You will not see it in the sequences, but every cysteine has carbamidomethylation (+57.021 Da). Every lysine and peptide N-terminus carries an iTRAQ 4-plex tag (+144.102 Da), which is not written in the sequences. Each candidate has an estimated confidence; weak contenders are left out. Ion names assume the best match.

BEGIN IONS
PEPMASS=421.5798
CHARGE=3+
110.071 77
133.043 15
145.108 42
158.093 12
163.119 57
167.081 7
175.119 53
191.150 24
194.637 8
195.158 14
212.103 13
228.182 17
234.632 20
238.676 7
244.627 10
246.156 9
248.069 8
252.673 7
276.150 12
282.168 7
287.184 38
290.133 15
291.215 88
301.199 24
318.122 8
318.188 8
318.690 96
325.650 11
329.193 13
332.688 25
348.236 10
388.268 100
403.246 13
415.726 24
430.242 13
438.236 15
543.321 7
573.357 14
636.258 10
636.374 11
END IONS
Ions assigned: 133.043 = imm. C(cam) | 145.108 = tag ion | 194.637 = y2^2+ | 252.673 = b2^2+ | 291.215 = y1 | 332.688 = b3^2+ | 388.268 = y2 | 438.236 = b5^2+ | 636.374 = a3
Peptide: KSCPNPK 95%
Modifications: only the fixed ones
Elemental formula: C46[13C]9H95N14[15N]3O14S
Share of listed intensity explained: 32%
Backbone bonds with an ion: 4 of 6
Order not shown by the fragments: K1-S2, P4-N5

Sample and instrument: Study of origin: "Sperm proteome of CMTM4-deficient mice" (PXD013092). Species of origin: Mus musculus. Recorded for this sample: material: sperm; itraq mix: Cmtm4 knockout and wild type. Cleaved with trypsin. The instrument in this experiment was Q Exactive.